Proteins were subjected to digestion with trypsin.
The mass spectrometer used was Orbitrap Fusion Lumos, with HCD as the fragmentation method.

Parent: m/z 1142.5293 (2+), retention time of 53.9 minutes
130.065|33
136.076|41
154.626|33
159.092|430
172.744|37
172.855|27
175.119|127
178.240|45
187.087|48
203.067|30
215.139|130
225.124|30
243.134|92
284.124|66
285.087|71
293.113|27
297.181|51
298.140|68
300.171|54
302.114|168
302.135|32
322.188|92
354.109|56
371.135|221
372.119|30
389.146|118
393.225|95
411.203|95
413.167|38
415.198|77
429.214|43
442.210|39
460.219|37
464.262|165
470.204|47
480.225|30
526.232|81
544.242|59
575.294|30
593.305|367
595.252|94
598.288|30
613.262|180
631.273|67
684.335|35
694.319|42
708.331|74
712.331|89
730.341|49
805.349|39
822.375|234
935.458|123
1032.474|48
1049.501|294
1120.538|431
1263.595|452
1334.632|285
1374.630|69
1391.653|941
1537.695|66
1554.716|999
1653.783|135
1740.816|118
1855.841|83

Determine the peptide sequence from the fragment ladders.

The precursor, m/z 1142.5293 with charge state 2+, has neutral mass 2283.044 Da.

Series: y; read from: C-terminus; start: water plus a proton (19.018):
y1 175.119: +156.101 = R
y2 322.188: +147.069 = F
y3 393.225: +71.037 = A
y4 464.262: +71.037 = A
y5 593.305: +129.043 = E
y6 708.331: +115.026 = D
y7 822.375: +114.044 = N
y8 935.458: +113.083 = L/I
y9 1049.501: +114.043 = N
y10 1120.538: +71.037 = A
y11 1263.595: +143.057 = E(+14.02)
y12 1334.632: +71.037 = A
y13 1391.653: +57.021 = G
y14 1554.716: +163.063 = Y
y15 1653.783: +99.067 = V
y16 1740.816: +87.033 = S
y17 1855.841: +115.025 = D
MH+ - last y ion: 428.21 = a stretch of undetermined residues

b ladder, starting at 1.007 for a proton, read from the N-terminus:
b2 243.134: +242.127 = a gap consistent with E + L/I, or K + N
b3 429.214: +186.080 = W
b4 544.242: +115.028 = D
b5 631.273: +87.031 = S
b6 730.341: +99.068 = V

From these steps alone: (242.127 Da)WDSVYGAE(me)ANLNDEAAFR. L stands for leucine or isoleucine, which have the same mass.

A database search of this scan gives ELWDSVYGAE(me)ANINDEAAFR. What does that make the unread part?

EL weighs 242.127, for the gap of 242.127.
The whole peptide comes to 2283.044 Da, against 2283.044 measured.

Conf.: 90%
Matched peaks:
1554.716  y14
1391.653  y13
1263.595  y11
1120.538  y10
159.092  imm W
593.305  y5
1049.501  y9
1334.632  y12
822.375  y7
371.135  internal WDS-H2O
613.262  b5-H2O
302.114  internal WD
464.262  y4
1653.783  y15
215.139  a2
175.119  y1
935.458  y8
1740.816  y16
389.146  internal WDS
393.225  y3
411.203  b3-H2O
322.188  y2
243.134  b2
712.331  b6-H2O
1855.841  y17
526.232  b4-H2O
415.198  internal LWD
708.331  y6
1374.630  y13-NH3
631.273  b5
1537.695  y14-NH3
284.124  internal DSV-H2O
544.242  b4
300.171  internal LW
730.341  b6
1032.474  y9-NH3
429.214  b3
136.076  imm Y
805.349  y7-NH3
302.135  internal DSV
203.067  internal DS
225.124  b2-H2O
575.294  y5-H2O